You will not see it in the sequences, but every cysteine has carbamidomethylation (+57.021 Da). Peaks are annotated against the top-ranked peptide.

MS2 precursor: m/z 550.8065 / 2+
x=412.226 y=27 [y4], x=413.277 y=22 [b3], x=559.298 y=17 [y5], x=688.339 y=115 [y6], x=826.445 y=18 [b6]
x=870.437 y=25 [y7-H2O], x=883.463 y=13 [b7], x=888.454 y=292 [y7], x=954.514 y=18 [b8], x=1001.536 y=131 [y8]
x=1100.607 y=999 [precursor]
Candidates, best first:
1. VLK[+72.0211]EFHGAK (favoured, 75%)

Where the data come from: The origin of the sample is Mus musculus. Conditions of this sample: material: kidney. enzyme=trypsin. These spectra were measured on timsTOF Pro. The software merged each recognised isotope cluster into one peak at charge 1.